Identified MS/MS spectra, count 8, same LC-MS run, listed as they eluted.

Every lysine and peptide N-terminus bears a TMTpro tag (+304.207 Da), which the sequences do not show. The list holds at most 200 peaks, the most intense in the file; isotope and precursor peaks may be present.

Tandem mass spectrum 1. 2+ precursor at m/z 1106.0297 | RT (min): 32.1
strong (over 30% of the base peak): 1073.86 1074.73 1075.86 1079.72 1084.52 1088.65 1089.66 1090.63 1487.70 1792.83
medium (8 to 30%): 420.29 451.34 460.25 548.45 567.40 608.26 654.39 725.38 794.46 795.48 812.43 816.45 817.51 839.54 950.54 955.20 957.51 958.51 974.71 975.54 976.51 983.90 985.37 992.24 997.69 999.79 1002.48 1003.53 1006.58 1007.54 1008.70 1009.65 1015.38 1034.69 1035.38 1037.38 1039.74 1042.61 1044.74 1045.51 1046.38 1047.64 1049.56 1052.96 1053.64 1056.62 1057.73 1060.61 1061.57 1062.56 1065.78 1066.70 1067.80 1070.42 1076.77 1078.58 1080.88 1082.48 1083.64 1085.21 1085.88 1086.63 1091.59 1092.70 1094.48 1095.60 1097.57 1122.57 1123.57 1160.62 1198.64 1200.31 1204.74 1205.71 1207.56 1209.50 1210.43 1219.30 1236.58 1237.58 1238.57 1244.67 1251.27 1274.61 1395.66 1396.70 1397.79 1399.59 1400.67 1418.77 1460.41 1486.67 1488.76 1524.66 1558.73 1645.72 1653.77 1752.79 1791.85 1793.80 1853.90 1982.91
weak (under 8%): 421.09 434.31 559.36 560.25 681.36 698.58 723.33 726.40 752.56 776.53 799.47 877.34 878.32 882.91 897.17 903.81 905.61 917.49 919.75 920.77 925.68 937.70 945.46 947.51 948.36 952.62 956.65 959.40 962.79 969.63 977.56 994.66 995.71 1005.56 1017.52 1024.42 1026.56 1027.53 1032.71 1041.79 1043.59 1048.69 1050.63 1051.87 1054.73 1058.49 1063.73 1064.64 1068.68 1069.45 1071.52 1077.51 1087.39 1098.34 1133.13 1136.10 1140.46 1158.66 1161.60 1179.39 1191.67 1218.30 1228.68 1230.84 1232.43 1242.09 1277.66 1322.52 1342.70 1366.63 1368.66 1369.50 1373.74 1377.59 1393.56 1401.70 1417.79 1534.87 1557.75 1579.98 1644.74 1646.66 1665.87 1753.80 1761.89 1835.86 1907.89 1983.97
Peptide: DFSASYFSGEQEVTPSR
Conf.: good
Modifications: only the fixed ones; Species: Homo sapiens; Residues whose order the peaks leave open: Q11-E12, T14-R17
Annotated peaks: 460.25 (y4) | 559.36 (y5) | 816.45 (y7) | 945.46 (y8) | 1002.48 (y9) | 1236.58 (y11) | 1399.59 (y12) | 1486.67 (y13) | 1557.75 (y14) | 1644.74 (y15) | 1791.85 (y16) | 420.29 (b1) | 567.40 (b2) | 654.39 (b3) | 725.38 (b4) | 812.43 (b5) | 975.54 (b6) | 1122.57 (b7) | 1209.50 (b8) | 1395.66 (b10) | 799.47 (y7-NH3) | 794.46 (b5-H2O) | 957.51 (b6-H2O) | 1191.67 (b8-H2O) | 1377.59 (b10-H2O) | 1835.86 (b14-NH3) | 947.51 (a6) | 1094.48 (a7) | 726.40 (b4 isotope) | 976.51 (b6 isotope)

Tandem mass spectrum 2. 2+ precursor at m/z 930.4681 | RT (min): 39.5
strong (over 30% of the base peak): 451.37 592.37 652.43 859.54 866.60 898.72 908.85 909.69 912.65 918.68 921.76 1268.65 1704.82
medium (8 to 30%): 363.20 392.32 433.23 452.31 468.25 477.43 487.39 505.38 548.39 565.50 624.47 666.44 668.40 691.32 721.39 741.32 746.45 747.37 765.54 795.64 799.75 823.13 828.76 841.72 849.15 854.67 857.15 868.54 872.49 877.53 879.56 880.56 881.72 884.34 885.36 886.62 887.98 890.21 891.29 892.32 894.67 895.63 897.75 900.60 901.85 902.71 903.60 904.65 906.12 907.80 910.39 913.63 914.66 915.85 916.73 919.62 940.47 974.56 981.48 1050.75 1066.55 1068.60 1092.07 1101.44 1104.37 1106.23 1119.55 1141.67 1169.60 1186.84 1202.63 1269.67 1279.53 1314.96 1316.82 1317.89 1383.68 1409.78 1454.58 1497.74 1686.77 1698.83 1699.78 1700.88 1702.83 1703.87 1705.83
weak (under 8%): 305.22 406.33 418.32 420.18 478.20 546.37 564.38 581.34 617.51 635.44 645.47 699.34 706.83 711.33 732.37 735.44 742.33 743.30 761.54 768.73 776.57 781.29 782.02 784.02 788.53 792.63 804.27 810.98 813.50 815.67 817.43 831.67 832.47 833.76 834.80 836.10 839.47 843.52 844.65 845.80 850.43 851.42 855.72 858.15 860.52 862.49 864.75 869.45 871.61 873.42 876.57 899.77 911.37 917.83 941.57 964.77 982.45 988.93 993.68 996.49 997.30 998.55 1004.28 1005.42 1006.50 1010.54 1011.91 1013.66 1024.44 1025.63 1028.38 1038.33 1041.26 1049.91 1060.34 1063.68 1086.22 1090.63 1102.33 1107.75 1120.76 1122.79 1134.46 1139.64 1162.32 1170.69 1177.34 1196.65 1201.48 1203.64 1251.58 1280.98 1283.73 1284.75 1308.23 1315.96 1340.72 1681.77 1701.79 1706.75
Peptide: TADVTSLFGGEDTSR
Conf.: good
Modifications: only the fixed ones; Species: Homo sapiens; Residues whose order the peaks leave open: G10-D12, T13-R15
Annotated peaks: 363.20 (y3) | 721.39 (y7) | 868.54 (y8) | 981.48 (y9) | 1068.60 (y10) | 1169.60 (y11) | 1268.65 (y12) | 1383.68 (y13) | 1454.58 (y14) | 406.33 (b1) | 477.43 (b2) | 592.37 (b3) | 691.32 (b4) | 879.56 (b6) | 1139.64 (b8) | 1196.65 (b9) | 1497.74 (b12) | 850.43 (y8-H2O) | 1251.58 (y12-NH3) | 974.56 (b7-H2O) | 564.38 (a3) | 921.76 (precursor-H2O++) | 869.45 (y8 isotope) | 982.45 (y9 isotope) | 1170.69 (y11 isotope) | 1269.67 (y12 isotope)

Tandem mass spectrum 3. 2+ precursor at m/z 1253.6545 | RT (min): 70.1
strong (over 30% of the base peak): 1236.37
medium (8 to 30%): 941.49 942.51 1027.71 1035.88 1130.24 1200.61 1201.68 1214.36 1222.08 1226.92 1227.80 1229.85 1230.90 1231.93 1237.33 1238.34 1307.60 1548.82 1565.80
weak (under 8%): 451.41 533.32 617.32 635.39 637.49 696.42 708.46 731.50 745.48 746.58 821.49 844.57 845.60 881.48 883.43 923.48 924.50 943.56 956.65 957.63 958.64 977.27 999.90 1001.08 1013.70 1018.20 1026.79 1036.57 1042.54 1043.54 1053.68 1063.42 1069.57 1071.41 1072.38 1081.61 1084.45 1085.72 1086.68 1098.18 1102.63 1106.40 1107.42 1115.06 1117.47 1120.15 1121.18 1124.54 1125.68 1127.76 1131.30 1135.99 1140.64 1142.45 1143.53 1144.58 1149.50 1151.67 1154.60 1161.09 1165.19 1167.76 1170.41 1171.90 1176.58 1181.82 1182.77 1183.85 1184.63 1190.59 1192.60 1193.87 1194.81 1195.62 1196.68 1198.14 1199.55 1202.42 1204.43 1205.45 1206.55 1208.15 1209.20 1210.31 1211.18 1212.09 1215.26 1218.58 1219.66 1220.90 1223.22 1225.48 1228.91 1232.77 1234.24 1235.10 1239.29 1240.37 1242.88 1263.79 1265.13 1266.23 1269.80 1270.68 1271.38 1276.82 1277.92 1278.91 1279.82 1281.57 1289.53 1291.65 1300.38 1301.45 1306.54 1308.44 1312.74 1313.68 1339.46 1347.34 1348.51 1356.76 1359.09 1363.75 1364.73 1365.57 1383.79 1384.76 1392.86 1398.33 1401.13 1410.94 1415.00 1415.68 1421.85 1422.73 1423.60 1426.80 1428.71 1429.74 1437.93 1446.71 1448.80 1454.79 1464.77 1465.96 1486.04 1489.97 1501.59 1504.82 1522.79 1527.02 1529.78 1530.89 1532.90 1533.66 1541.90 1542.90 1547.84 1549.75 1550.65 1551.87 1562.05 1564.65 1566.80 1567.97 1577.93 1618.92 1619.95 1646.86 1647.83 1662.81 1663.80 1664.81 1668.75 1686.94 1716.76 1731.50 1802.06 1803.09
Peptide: ALQQVIQDYTTPPNEELSR
Conf.: good
Modifications: only the fixed ones; Species: Homo sapiens; Residues whose order the peaks leave open: A1-Q3, V5-I6, P12-R19
Annotated peaks: 941.49 (y8) | 1042.54 (y9) | 1306.54 (y11) | 617.32 (b3) | 745.48 (b4) | 957.63 (b6) | 1085.72 (b7) | 1200.61 (b8) | 1363.75 (b9) | 1464.77 (b10) | 1565.80 (b11) | 1446.71 (b10-H2O) | 1548.82 (b11-NH3) | 1086.68 (b7 isotope) | 1201.68 (b8 isotope) | 1566.80 (b11 isotope)

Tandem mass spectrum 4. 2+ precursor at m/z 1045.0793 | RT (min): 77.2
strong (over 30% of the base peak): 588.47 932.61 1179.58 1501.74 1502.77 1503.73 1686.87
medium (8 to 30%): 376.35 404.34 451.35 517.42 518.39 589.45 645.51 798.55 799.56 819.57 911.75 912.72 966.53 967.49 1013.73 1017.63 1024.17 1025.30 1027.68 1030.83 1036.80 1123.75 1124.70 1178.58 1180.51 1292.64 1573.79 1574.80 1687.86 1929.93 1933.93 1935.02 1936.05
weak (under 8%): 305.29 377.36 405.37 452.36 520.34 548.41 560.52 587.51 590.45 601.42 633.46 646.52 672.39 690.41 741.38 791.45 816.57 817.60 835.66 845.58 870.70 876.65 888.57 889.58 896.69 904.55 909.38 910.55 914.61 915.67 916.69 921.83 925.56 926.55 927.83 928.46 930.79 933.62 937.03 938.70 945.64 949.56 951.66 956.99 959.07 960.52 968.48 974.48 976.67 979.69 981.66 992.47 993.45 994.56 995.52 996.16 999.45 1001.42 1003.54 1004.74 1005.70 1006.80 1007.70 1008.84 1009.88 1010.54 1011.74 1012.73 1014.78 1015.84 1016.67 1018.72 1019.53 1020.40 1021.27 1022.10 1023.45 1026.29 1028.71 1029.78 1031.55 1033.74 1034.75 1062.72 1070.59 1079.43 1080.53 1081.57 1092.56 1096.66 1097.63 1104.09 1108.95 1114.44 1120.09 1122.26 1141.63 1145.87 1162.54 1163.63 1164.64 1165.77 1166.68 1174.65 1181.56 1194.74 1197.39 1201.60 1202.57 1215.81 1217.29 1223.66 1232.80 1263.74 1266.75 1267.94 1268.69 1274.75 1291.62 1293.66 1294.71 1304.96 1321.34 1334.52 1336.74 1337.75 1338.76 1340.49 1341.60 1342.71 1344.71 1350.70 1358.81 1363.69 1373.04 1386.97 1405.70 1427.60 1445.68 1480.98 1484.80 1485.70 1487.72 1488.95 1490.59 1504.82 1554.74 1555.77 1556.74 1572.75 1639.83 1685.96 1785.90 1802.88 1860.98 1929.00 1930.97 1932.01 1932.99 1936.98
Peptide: VLAPILPDNFSTPTGSR
Conf.: good
Modifications: only the fixed ones; Species: Homo sapiens; Residues whose order the peaks leave open: L2-A3, P4-I5, P7-D8, N9-R17
Annotated peaks: 966.53 (y9) | 1178.58 (y11) | 1291.62 (y12) | 1501.74 (y14) | 1685.96 (y16) | 404.34 (b1) | 588.47 (b3) | 798.55 (b5) | 911.75 (b6) | 1123.75 (b8) | 1484.80 (y14-NH3) | 376.35 (a1) | 560.52 (a3) | 517.42 (b2 or y5) | 405.37 (b1 isotope) | 589.45 (b3 isotope) | 799.56 (b5 isotope) | 1485.70 (y14-NH3 isotope)

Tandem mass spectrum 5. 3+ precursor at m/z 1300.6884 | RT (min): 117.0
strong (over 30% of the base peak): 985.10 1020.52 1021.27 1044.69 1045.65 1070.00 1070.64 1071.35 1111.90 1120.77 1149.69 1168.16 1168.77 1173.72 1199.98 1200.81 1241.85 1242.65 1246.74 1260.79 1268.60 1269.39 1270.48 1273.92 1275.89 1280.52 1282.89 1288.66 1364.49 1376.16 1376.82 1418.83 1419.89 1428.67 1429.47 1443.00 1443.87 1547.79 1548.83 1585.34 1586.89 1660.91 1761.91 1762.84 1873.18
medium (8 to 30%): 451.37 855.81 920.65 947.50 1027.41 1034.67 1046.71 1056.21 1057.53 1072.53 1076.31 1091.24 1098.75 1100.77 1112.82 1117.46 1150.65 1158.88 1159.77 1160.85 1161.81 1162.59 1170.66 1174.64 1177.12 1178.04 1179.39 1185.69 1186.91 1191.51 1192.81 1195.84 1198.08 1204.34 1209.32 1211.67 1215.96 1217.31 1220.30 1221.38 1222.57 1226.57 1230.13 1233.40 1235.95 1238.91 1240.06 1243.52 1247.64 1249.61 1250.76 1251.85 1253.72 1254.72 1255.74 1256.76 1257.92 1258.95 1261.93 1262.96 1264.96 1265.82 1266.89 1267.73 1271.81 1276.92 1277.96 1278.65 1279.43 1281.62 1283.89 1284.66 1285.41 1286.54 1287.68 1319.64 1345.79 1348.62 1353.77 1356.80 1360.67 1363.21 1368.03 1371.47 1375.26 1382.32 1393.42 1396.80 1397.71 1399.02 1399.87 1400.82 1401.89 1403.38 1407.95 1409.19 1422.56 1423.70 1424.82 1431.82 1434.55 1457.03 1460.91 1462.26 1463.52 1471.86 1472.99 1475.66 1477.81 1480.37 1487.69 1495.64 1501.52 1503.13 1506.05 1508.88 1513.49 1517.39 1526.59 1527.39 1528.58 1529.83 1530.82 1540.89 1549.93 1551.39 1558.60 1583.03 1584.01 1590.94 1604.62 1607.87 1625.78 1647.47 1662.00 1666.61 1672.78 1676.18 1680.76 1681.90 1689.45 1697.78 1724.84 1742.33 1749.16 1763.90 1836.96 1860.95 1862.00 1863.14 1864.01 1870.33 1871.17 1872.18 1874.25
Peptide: LSQTSNVDKEEEAVTIEMNEPVQLTFALR
Conf.: good
Modifications: only the fixed ones; Species: Homo sapiens; Residues whose order the peaks leave open: L1-V7, K9-E12, P21-Q23, T25-R29
Annotated peaks: 1044.69 (y9) | 1173.72 (y10) | 1287.68 (y11) | 1418.83 (y12) | 1547.79 (y13) | 1660.91 (y14) | 1761.91 (y15) | 1860.95 (y16) | 1376.16 (y21++) | 1034.67 (b7) | 1149.69 (b8) | 985.10 (b12++) | 1020.52 (b13++) | 1070.00 (b14++) | 1120.77 (b15++) | 1241.85 (b17++) | 1364.49 (b19++) | 1428.67 (b20++) | 1590.94 (b23++) | 1647.47 (b24++) | 1529.83 (y13-H2O) | 1045.65 (y9 isotope) | 1150.65 (b8 isotope) | 1174.64 (y10 isotope) | 1419.89 (y12 isotope) | 1548.83 (y13 isotope) | 1662.00 (y14 isotope) | 1762.84 (y15 isotope) | 1862.00 (y16 isotope)

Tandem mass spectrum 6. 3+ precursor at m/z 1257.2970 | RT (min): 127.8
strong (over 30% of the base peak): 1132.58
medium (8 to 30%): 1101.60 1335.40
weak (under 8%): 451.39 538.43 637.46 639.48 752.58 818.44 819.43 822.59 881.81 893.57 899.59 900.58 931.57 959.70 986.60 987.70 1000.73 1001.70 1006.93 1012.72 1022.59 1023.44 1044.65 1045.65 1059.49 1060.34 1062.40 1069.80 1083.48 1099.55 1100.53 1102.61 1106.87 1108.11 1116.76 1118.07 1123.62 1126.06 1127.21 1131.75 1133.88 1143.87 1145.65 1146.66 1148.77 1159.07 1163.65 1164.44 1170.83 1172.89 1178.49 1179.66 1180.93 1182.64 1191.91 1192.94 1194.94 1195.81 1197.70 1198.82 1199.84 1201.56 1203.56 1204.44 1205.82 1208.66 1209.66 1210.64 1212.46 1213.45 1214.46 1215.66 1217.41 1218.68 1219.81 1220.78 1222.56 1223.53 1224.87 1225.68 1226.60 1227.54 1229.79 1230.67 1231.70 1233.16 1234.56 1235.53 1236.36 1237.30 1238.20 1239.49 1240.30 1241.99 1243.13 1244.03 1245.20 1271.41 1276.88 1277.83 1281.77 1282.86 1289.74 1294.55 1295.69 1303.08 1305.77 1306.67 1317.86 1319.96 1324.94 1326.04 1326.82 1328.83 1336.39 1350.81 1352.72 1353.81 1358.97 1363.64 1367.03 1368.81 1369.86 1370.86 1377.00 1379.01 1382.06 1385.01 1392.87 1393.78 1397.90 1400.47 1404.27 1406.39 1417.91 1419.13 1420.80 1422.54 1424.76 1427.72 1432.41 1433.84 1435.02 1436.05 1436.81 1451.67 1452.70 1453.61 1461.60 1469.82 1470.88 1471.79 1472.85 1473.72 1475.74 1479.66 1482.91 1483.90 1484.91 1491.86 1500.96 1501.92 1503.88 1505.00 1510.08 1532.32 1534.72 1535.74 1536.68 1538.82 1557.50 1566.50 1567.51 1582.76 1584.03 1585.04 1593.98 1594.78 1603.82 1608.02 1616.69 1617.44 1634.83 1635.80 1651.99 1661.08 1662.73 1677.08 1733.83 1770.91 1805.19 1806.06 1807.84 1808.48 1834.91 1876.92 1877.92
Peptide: FGNSEFDPPGPNVATTTVSDDVSMTFITSK
Conf.: good
Modifications: only the fixed ones; Species: Homo sapiens; Residues whose order the peaks leave open: F1-F6, P8-G10, P11-V18, S19-V22
Annotated peaks: 451.39 (y1) | 538.43 (y2) | 639.48 (y3) | 752.58 (y4) | 899.59 (y5) | 1000.73 (y6) | 1131.75 (y7) | 1218.68 (y8) | 1634.83 (y12) | 1209.66 (y20++) | 1335.40 (y23++) | 1392.87 (y24++) | 986.60 (b6) | 1101.60 (b7) | 1352.72 (b10) | 900.58 (y5 isotope) | 987.70 (b6 isotope) | 1001.70 (y6 isotope) | 1102.61 (b7 isotope) | 1219.81 (y8 isotope) | 1353.81 (b10 isotope) | 1635.80 (y12 isotope)

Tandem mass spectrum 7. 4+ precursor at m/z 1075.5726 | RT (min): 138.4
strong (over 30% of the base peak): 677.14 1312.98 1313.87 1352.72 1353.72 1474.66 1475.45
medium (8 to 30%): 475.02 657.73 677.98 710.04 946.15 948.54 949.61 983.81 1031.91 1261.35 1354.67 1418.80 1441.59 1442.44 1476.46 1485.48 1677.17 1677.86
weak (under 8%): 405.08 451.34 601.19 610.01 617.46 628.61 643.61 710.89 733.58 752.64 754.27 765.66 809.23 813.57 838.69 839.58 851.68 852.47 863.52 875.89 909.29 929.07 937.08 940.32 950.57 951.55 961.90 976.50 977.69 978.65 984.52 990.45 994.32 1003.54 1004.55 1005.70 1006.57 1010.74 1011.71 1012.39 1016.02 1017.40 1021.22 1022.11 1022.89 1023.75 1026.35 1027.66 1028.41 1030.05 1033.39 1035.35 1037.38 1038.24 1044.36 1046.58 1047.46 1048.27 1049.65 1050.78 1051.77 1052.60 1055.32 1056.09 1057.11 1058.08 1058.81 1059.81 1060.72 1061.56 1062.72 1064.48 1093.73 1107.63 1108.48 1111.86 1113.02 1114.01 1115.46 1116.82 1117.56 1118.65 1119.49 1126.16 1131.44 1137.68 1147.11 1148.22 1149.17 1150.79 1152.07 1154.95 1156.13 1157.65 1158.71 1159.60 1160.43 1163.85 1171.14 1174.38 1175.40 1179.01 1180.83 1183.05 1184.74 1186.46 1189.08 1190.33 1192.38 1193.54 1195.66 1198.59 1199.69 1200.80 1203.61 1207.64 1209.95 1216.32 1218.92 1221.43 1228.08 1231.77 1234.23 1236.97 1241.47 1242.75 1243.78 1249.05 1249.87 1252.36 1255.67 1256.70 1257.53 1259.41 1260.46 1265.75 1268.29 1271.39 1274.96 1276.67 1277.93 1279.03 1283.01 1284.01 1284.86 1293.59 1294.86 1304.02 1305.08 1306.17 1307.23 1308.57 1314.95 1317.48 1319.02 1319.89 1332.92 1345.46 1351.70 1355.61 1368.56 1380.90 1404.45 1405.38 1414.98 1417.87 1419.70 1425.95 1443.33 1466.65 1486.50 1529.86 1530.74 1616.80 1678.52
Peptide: LEVSVDGLTLSPDPEERPGAEGAPLLPPPLPPPSPPGSGR
Conf.: good
Modifications: only the fixed ones; Species: Homo sapiens; Residues whose order the peaks leave open: L1-D6, L8-S11, P12-A23, P24-L26, P28-L30, P31-R40
Annotated peaks: 948.54 (y10) | 475.02 (y10++) | 1255.67 (y13) | 1352.72 (y14) | 677.14 (y14++) | 1441.59 (y29++) | 1677.17 (y34++) | 1004.55 (b7) | 1418.80 (b11) | 710.04 (b11++) | 1312.98 (b23++) | 1474.66 (b26++) | 1313.87 (b10-H2O) | 949.61 (y10 isotope) | 1005.70 (b7 isotope) | 1314.95 (b10-H2O isotope) | 1419.70 (b11 isotope)

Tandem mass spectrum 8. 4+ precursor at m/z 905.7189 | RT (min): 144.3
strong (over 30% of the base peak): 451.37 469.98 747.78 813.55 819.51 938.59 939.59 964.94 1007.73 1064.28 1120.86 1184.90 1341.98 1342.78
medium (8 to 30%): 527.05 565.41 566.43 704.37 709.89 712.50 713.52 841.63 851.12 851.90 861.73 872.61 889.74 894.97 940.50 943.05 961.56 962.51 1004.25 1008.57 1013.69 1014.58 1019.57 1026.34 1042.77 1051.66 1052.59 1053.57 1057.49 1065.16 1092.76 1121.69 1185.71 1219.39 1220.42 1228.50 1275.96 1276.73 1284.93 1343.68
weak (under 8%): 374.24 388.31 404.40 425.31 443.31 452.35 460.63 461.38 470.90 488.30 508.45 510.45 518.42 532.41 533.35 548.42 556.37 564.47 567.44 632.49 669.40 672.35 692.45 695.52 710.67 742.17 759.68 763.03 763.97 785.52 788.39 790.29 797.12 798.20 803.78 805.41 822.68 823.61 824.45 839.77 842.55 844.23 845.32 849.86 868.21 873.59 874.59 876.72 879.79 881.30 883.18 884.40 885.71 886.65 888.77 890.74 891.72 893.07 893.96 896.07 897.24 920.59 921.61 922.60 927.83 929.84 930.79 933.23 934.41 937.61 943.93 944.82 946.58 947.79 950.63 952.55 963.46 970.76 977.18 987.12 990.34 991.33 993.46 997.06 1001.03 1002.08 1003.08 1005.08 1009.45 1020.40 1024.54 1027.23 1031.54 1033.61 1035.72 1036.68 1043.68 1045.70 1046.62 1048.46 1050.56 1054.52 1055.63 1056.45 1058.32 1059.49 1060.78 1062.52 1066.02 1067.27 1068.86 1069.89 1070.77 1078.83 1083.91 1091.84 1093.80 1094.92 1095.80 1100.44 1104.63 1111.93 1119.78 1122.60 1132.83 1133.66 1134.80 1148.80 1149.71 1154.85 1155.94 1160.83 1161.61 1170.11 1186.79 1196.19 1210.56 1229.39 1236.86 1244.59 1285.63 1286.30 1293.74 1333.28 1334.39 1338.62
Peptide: GFDALQYQEHLDYEIIQSLNPEFNK
Conf.: firm
Modifications: only the fixed ones; Species: Homo sapiens; Residues whose order the peaks leave open: G1-D12, E14-I16
Annotated peaks: 451.37 (y1) | 565.41 (y2) | 712.50 (y3) | 841.63 (y4) | 938.59 (y5) | 469.98 (y5++) | 1052.59 (y6) | 527.05 (y6++) | 861.73 (b12++) | 943.05 (b13++) | 1120.86 (b16++) | 1184.90 (b17++) | 1228.50 (b18++) | 1284.93 (b19++) | 1341.98 (b20++) | 1219.39 (b18-H2O++) | 747.78 (b10++ or y10++) | 1007.73 (y14++ or b14++) | 1064.28 (y15++ or b15++) | 452.35 (y1 isotope) | 566.43 (y2 isotope) | 713.52 (y3 isotope) | 842.55 (y4 isotope) | 939.59 (y5 isotope) | 1053.57 (y6 isotope)

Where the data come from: Sample organism: Homo sapiens. HEK293T cells were subjected to Torin1 treatment or withdrawal of single amino acids, and newly synthesized proteins were labelled with azidohomoalanine, enriched on streptavidin and quantified by TMTpro 16plex. Conditions of this sample: strain: HEK293T; material: cultured cells; extract: AHA-labelled newly synthesized proteins, streptavidin enrichment. Peptides were generated by digestion with trypsin. Setup: Orbitrap Fusion Lumos, CID. Low-resolution MS/MS; allow 0.5 m/z on fragment masses.